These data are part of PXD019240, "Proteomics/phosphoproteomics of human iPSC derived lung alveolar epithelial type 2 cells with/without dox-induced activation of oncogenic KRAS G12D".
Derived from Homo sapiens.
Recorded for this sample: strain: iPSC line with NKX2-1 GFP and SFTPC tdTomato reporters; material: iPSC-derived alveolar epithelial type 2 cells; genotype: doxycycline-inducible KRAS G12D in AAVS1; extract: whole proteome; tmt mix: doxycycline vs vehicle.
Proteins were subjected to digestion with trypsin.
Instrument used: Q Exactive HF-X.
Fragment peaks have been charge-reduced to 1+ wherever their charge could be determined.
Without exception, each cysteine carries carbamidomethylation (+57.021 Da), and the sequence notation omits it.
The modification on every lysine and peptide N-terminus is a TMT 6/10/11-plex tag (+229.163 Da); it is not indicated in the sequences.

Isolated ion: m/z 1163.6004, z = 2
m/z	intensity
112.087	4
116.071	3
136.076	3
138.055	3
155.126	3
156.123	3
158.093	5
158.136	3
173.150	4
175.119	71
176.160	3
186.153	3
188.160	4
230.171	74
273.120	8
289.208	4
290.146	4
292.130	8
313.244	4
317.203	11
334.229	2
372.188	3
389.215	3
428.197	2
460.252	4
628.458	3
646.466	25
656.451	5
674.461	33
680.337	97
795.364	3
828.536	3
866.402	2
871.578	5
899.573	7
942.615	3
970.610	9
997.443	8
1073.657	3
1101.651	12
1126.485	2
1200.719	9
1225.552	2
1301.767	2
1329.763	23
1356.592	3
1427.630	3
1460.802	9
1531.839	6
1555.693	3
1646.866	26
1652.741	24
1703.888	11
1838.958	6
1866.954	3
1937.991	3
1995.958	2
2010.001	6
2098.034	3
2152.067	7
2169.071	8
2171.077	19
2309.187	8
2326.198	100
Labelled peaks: y1 +R (175.119); y2 +D (290.146); y3 +V (389.215); y4 +A (460.252); y6 +GY (680.337); y7 +D (795.364); y8 +A (866.402); y9 +M (997.443); y10 +E (1126.485); y11 +V (1225.552); y12 +M (1356.592); y13 +A (1427.630); y15 +GA (1555.693); y16 +P (1652.741); y17 +K (2010.001); b1 +S (317.203); b2 +K (674.461); b4 +PG (828.536); b5 +A (899.573); b6 +A (970.610); b7 +M (1101.651); b8 +V (1200.719); b9 +E (1329.763); b10 +M (1460.802); b11 +A (1531.839); b12 +D (1646.866); b13 +G (1703.888); b14 +Y (1866.954); b15 +A (1937.991); b17 +VD (2152.067); y1-17 (158.093); y2-17 (273.120); y3-17 (372.188); b2-18 (656.451); a1 (289.208); a2 (646.466); a5 (871.578); a6 (942.615); a7 (1073.657); a9 (1301.767); a14 (1838.958); parent (2326.198); internal-GYA (292.130); internal-PGAAM (428.197); imm. R-17 (112.087); imm. Y (136.076); tag ion (230.171)
ID: SKPGAAMVEMADGYAVDR, probability 99%
Monoisotopic mass: 2325.1863 Da; Share of listed intensity explained: 90%; Backbone bonds with an ion: 17 of 17; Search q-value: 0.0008; Source protein: Heterogeneous nuclear ribonucleoprotein L (HNRNPL, P14866); Residues: 417-434; Neutral mass: 2325.186 Da